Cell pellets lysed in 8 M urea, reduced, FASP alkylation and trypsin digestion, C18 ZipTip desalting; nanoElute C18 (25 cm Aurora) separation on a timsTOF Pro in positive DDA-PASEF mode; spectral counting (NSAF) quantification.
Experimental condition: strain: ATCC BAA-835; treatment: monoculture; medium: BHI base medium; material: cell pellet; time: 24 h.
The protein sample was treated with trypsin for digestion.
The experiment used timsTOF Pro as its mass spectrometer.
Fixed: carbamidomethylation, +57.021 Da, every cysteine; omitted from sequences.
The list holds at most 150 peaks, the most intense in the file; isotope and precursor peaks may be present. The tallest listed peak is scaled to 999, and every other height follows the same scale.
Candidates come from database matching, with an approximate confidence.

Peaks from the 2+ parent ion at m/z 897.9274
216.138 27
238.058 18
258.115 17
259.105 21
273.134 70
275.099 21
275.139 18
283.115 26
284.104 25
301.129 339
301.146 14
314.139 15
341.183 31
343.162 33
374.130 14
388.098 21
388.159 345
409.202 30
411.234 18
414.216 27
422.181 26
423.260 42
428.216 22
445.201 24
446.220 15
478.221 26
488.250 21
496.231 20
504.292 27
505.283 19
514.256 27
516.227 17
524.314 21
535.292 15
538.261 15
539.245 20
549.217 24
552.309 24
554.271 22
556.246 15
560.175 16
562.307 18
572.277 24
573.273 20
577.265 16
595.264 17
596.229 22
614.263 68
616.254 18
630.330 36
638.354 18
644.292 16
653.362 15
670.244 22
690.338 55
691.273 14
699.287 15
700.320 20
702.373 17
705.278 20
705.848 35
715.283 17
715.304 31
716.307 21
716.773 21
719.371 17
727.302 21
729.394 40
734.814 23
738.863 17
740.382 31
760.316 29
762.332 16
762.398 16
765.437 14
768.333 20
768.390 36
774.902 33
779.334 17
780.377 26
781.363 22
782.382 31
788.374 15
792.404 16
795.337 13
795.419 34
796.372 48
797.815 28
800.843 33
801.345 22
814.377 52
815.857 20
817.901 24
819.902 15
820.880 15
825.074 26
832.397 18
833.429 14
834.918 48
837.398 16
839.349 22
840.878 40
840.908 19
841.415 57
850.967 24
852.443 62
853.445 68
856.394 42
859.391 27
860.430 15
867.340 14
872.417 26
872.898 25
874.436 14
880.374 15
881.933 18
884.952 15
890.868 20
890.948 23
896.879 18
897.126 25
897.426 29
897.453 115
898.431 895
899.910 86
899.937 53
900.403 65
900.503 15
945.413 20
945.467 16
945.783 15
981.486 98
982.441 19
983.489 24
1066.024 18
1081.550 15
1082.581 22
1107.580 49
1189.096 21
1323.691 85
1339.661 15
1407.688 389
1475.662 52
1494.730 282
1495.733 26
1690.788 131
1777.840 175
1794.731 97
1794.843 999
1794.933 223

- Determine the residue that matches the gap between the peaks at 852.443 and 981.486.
  The residue matching the gap of 129.043 is glutamate (E), residue mass 129.043.

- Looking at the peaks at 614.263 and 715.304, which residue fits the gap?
  A difference of 101.041 is observed; it matches threonine (T), residue mass 101.048.

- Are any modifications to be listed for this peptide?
  Nope.

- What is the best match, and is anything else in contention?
  NWSPETVEGGSVEYLK - 99%

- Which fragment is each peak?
  423.260,y3
795.419,y7
852.443,y8
981.486,y9
1407.688,y13
1494.730,y14
840.908,y15 2+
301.129,b2
388.159,b3
614.263,b5
715.304,b6
814.377,b7
738.863,y14-H2O 2+
832.397,y15-NH3 2+
283.115,b2-H2O
284.104,b2-NH3
273.134,a2
1794.843,parent
343.162,internal VEGG
716.307,b6 13C
853.445,y8 13C
1495.733,y14 13C

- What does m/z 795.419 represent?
  m/z: 795.419 | Ion: y7 | Description: the last 7 residues (GSVEYLK), charge 1+

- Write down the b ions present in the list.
  b2, b3, b5, b6 and b7.